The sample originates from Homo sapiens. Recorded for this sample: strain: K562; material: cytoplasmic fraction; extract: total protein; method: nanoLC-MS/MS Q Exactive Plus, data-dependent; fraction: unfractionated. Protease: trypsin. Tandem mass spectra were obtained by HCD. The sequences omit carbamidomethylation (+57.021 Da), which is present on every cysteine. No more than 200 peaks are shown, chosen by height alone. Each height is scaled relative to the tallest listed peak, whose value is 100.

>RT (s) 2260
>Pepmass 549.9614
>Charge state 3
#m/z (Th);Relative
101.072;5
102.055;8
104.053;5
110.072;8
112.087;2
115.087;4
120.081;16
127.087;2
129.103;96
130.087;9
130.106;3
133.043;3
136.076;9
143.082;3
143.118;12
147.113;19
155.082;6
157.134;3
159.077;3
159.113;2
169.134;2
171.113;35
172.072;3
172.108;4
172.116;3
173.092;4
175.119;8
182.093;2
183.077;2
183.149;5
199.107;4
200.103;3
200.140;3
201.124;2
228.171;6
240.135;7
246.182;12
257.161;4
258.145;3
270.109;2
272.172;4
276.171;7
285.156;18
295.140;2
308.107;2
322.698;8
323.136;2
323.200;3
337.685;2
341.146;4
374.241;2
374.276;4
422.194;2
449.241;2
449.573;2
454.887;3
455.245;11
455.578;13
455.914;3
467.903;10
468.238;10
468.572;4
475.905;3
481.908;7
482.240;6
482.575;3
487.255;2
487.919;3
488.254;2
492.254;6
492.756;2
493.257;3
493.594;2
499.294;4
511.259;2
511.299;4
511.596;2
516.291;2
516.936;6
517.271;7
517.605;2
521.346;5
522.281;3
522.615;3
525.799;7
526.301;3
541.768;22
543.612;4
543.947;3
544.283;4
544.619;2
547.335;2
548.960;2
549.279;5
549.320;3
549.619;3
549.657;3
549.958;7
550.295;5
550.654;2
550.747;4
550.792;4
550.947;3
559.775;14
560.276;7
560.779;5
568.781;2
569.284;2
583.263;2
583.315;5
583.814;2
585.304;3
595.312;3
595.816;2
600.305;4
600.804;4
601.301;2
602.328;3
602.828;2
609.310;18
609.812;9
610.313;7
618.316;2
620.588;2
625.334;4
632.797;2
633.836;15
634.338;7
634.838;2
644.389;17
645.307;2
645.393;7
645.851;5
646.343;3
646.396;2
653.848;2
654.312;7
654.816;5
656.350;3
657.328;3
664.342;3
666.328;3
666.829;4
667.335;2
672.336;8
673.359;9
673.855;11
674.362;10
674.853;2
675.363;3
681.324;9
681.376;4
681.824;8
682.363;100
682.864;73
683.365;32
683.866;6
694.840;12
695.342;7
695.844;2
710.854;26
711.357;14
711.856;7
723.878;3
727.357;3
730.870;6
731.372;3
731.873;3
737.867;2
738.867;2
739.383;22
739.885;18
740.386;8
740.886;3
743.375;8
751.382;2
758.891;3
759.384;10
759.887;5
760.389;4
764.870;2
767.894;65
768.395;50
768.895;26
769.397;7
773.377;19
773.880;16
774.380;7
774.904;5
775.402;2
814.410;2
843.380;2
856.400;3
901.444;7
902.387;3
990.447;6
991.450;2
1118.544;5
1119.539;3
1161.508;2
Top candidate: LGNPTDRNVCFKVK
Probability: 0.99
Calculated mass: 1646.8563 Da
Mass error: +3.7 ppm
Bonds covered: 11 of 13
Measured neutral mass: 1646.862 Da
Residues the ladder does not order: R7-V9
Assigned peaks: 112.09 is R-17 immonium; 120.08 is F immonium; 129.10 is y1-18; 130.09 is y1-17; 130.11 is y1-18 isotope; 133.04 is C(cam) immonium; 143.12 is a2; 147.11 is y1; 171.11 is b2; 172.07 is internal GN; 172.12 is b2 isotope; 199.11 is internal PT; 228.17 is y2-18; 246.18 is y2; 257.16 is a3; 276.17 is internal FK; 285.16 is b3; 308.11 is internal CF; 374.28 is y3; 455.25 is y11(3+); 455.58 is y11(3+) isotope; 455.91 is y11(3+) 2nd isotope; 493.26 is y12(3+); 493.59 is y12(3+) isotope; 521.35 is y4; 525.80 is y8(2+); 526.30 is y8(2+) isotope; 544.28 is parent-17(3+); 544.62 is parent-17(3+) isotope; 549.96 is parent(3+); 550.30 is parent(3+) isotope; 583.32 is y9(2+); 583.81 is y9(2+) isotope; 633.84 is y10(2+); 634.34 is y10(2+) isotope; 634.84 is y10(2+) 2nd isotope; 673.36 is y11-18(2+); 673.86 is y11-17(2+); 674.36 is y11-17(2+) isotope; 681.38 is y5; 682.36 is y11(2+); 682.86 is y11(2+) isotope; 683.37 is y11(2+) 2nd isotope; 683.87 is y11(2+) 3rd isotope; 730.87 is y12-17(2+); 731.37 is y12-17(2+) isotope; 731.87 is y12-17(2+) 2nd isotope; 739.38 is y12(2+); 739.89 is y12(2+) isotope; 740.39 is y12(2+) 2nd isotope; 740.89 is y12(2+) 3rd isotope; 751.38 is b13(2+); 758.89 is y13-18(2+); 759.38 is y13-17(2+); 759.89 is y13-17(2+) isotope; 760.39 is y13-17(2+) 2nd isotope; 767.89 is y13(2+); 768.40 is y13(2+) isotope; 768.90 is y13(2+) 2nd isotope; 769.40 is y13(2+) 3rd isotope